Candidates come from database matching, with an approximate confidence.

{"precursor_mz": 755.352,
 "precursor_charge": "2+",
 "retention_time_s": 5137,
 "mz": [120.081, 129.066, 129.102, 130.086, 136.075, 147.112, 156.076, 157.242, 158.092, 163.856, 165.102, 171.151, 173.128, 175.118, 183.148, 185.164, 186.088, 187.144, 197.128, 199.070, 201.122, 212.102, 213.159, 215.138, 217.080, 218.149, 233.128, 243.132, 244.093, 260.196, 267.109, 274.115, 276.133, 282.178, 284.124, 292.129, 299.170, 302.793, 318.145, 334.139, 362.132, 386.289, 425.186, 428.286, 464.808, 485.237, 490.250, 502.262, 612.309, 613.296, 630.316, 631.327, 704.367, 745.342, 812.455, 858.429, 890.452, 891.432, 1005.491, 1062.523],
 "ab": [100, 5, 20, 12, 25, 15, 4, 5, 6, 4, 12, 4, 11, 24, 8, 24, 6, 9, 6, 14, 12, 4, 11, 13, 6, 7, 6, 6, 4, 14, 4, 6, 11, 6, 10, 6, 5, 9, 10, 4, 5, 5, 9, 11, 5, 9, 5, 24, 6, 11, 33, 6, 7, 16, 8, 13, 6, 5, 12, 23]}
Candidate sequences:
1. GDFQGFLDQPTER, probability 99%
Modifications: none
Theoretical neutral mass: 1508.6896 Da
Cleavages seen: 7 of 12
Protein: Methyl-accepting chemotaxis protein (PMI1665, B4EYQ0)
Species: Proteus mirabilis
Stretches of unproven order: G1-Q4, P10-E12
Peak identities: 120.08 is immonium F | 158.09 is y1-NH3 | 175.12 is y1 | 186.09 is int QG | 244.09 is int DQ | 276.13 is int FQ | 292.13 is a3 | 485.24 is y4-NH3 | 502.26 is y4 | 612.31 is y5-H2O | 613.30 is y5-NH3 | 630.32 is y5 | 745.34 is y6 | 858.43 is y7 | 1005.49 is y8 | 1062.52 is y9

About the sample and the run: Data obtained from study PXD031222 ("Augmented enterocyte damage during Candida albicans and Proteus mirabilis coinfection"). Organisms in this study: Candida albicans and Proteus mirabilis HI4320. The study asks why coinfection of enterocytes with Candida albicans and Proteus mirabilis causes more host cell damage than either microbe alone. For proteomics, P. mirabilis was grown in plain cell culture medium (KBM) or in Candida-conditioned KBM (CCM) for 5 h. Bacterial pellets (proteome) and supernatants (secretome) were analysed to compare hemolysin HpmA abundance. Sample conditions: strain: HI4320; medium: KBM cell culture medium; treatment: none (unconditioned medium); time: 5 h. Protein cleavage by trypsin. Mass spectrometer used: Q Exactive HF.